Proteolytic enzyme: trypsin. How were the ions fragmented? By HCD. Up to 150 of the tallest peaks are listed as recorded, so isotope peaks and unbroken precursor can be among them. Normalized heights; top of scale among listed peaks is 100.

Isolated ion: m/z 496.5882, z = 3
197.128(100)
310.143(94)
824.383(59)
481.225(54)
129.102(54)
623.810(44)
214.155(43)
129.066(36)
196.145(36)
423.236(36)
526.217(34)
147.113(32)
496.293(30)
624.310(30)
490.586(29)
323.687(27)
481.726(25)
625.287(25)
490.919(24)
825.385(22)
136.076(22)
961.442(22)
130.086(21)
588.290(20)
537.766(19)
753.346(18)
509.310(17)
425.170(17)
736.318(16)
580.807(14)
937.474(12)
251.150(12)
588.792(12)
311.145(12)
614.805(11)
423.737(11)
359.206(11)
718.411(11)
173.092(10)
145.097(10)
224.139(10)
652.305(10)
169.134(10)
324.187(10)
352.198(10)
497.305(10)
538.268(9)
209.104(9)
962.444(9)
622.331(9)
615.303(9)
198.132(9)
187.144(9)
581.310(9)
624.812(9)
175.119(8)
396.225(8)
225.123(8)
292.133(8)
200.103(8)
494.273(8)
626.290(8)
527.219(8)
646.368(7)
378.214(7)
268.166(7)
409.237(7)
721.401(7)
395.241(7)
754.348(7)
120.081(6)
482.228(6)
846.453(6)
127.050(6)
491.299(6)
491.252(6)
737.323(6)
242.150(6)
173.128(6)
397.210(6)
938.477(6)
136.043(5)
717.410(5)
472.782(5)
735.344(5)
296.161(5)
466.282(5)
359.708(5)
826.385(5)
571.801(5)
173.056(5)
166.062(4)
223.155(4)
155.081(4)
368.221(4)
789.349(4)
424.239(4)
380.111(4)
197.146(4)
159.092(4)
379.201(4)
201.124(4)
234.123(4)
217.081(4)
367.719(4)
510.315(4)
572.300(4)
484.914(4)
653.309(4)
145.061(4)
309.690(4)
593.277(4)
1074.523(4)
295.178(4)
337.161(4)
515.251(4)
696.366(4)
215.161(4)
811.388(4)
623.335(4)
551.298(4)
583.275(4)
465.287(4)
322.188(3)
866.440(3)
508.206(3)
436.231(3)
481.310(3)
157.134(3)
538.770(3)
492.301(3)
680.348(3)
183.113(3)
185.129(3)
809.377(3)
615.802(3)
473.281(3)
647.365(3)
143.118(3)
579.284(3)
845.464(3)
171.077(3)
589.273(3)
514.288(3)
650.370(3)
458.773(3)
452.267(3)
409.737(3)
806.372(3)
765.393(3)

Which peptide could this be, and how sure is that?
QIATLHAQVTDM[Dioxidation]K
Confidence: 90%
Other possibilities: n/a

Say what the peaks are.
310.143 y2; 824.383 y7; 481.225 y8²⁺; 129.102 y1-H2O; 623.810 y11²⁺; 214.155 a2; 423.236 b8-H2O²⁺; 526.217 y4; 147.113 y1; 624.310 y11²⁺ 13C; 490.586 p-H2O³⁺; 323.687 b6-H2O²⁺; 481.726 y8²⁺ 13C; 625.287 y5; 490.919 p-H2O³⁺ 13C; 825.385 y7 13C; 961.442 y8; 130.086 y1-NH3; 588.290 y10²⁺; 537.766 y9²⁺; 753.346 y6; 509.310 b5-H2O; 425.170 y3; 736.318 y6-NH3; 580.807 b11-H2O²⁺; 251.150 LH internal; 588.792 y10²⁺ 13C; 311.145 y2 13C; 614.805 y11-H2O²⁺; 423.737 b8-H2O²⁺ 13C; 359.206 b7-H2O²⁺; 173.092 AT internal; 145.097 AT-CO internal; 224.139 b2-H2O; 324.187 b6-H2O²⁺ 13C; 352.198 TLH internal; 538.268 y9²⁺ 13C; 209.104 HA internal; 962.444 y8 13C; 615.303 y11-H2O²⁺ 13C; 581.310 b11-H2O²⁺ 13C; 624.812 y11²⁺ 13C2; 396.225 b4-H2O; 225.123 b2-NH3; 292.133 y2-H2O; 200.103 AQ internal; 626.290 y5 13C; 527.219 y4 13C; 646.368 b6-H2O; 754.348 y6 13C; 482.228 y8²⁺ 13C2; 846.453 b8-NH3; 491.252 p-H2O³⁺ 13C2; 737.323 y6-NH3 13C; 242.150 b2; 173.128 VT-CO internal; 397.210 b4-NH3; 717.410 b7-H2O; 296.161 b3-NH3; 359.708 b7-H2O²⁺ 13C; 826.385 y7 13C2; 223.155 LH-CO internal; 155.081 AT-H2O internal; 424.239 b8-H2O²⁺ 13C2; 380.111 TDM[Dioxidation] internal; 201.124 VT internal; 217.081 TD internal; 510.315 b5-H2O 13C; 1074.523 y9; 295.178 b3-H2O; 337.161 HAQ internal; 215.161 a2 13C; 322.188 LHA internal; 508.206 y4-H2O; 436.231 HAQV internal; 157.134 IA-CO internal; 538.770 y9²⁺ 13C2; 680.348 y12²⁺; 183.113 VT-H2O internal; 185.129 IA internal; 615.802 y11-H2O²⁺ 13C2; 579.284 y10-H2O²⁺; 845.464 b8-H2O; 806.372 y7-H2O